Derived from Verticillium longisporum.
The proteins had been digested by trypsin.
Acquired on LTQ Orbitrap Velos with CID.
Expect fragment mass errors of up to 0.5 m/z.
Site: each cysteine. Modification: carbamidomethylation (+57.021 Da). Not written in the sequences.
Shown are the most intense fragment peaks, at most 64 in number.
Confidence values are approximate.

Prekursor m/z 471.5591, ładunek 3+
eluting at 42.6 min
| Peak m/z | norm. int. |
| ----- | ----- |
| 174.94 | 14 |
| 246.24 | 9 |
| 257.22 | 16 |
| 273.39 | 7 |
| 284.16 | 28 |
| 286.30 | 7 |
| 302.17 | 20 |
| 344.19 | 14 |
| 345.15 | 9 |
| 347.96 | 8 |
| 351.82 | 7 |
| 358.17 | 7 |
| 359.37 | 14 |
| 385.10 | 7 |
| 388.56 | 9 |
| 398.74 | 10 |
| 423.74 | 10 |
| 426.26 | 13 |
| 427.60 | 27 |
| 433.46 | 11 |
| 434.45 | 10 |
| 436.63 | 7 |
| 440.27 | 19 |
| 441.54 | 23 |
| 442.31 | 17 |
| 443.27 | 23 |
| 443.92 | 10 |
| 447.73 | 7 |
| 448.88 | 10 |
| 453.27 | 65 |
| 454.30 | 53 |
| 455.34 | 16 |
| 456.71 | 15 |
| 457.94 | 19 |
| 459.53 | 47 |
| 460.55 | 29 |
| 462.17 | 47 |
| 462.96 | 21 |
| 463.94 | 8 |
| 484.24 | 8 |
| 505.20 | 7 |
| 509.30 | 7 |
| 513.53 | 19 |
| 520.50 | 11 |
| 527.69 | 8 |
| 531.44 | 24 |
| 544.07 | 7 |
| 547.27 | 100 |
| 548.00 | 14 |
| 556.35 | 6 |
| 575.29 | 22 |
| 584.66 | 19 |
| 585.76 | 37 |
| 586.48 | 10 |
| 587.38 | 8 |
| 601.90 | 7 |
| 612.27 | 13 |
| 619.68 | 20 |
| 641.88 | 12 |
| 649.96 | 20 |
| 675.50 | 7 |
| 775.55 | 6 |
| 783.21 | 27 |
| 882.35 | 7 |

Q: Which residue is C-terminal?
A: It is arginine (R).

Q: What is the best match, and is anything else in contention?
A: DWCGTYVATIAR [high]

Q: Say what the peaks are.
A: [(246.24, "y2"), (284.16, "b2-H2O"), (302.17, "b2"), (359.37, "y3"), (443.27, "y4-NH3"), (447.73, "y8++"), (462.17, "b3"), (527.69, "b9++"), (531.44, "y5"), (556.35, "y10++"), (584.66, "b10++"), (775.55, "y7-H2O"), (783.21, "b6"), (882.35, "b7")]

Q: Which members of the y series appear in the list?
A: y2, y3, y5, y8 and y10.